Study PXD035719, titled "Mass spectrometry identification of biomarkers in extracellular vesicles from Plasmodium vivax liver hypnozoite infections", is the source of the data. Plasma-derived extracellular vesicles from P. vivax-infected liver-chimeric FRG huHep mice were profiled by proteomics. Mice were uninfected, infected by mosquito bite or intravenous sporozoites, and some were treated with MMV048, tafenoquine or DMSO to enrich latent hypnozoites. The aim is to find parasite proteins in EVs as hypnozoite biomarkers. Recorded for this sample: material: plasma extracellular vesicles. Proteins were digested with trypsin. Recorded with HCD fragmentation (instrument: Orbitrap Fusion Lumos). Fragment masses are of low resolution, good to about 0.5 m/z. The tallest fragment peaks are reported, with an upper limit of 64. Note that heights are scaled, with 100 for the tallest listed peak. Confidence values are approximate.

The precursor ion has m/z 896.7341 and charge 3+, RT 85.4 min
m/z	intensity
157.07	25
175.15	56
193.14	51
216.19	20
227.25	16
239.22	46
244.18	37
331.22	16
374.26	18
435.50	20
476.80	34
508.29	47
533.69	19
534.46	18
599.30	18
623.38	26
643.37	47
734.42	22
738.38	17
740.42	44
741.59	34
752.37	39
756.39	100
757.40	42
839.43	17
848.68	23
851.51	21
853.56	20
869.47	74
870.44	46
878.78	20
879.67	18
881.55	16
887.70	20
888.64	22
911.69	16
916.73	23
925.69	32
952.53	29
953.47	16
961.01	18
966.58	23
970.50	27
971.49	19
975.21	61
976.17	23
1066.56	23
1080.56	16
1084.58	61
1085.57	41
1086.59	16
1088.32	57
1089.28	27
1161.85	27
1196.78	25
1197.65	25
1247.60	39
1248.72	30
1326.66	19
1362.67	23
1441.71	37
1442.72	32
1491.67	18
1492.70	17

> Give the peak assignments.
ion	m/z
y2	193.14
b2	239.22
b8^2	435.50
b11^2	599.30
y6	643.37
b7-H2O	738.38
y7	740.42
b7	756.39
b7 isotope	757.40
y8	839.43
b8	869.47
b8 isotope	870.44
b17^2	925.69
b9-H2O	952.53
b9-H2O isotope	953.47
b9	970.50
b9 isotope	971.49
b18^2	975.21
b10-H2O	1066.56
b10	1084.58
b10 isotope	1085.57
b20^2	1088.32
b21^2	1161.85
b11	1197.65
y12	1247.60
b12	1326.66
y13	1362.67
b13	1441.71
b13 isotope	1442.72
y14	1491.67
y14 isotope	1492.70

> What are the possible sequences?
1) THSDSDILTNIEDPSSHVPEFSSSS [near certain]

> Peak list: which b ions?
b2, b7, b8, b9, b10, b11, b12, b13, b17, b18, b20 and b21.

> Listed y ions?
y2, y6, y7, y8, y12, y13 and y14.

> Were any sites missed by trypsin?
No, none.